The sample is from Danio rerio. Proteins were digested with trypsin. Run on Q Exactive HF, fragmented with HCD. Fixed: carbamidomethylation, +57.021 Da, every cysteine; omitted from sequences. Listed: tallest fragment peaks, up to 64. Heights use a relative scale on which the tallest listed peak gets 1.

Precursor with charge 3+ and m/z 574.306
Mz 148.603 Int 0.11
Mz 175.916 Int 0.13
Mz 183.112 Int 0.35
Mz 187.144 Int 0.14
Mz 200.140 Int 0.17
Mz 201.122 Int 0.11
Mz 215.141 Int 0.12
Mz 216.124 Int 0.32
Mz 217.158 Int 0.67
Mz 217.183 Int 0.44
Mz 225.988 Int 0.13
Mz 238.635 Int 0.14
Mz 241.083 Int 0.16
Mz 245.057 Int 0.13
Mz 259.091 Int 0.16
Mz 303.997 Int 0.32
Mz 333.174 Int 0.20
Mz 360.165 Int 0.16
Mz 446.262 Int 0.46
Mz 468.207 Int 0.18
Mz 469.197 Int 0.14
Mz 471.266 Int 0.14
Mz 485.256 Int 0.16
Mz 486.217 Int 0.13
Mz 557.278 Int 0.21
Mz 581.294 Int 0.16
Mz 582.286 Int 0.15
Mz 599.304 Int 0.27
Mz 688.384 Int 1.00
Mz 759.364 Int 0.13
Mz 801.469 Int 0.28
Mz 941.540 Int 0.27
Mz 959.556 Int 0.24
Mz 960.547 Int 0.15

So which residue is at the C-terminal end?
Lysine, symbol K.

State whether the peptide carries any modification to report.
None to report.

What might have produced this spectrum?
QVEELYGTLLELGEK, probability 99%

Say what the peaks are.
{"200.140": "a2+", "241.083": "internal EE-H2O", "259.091": "internal EE", "333.174": "y3+", "446.262": "y4+", "468.207": "b4-H2O+", "469.197": "b4-NH3+", "471.266": "y9-H2O++", "486.217": "b4+", "581.294": "b5-H2O+", "582.286": "b5-NH3+", "599.304": "b5+", "688.384": "y6+", "801.469": "y7+", "941.540": "y9-H2O+", "959.556": "y9+"}

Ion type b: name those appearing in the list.
b4 and b5.

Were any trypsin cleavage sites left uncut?
None were missed.

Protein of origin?
Spectrin alpha chain, non-erythrocytic 1 (sptan1, A0A8M9PQF2), residues 1068 to 1082.

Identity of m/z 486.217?
The ion b4+ gives the peak at m/z 486.217; it corresponds to the first 4 residues (QVEE), charge 1+.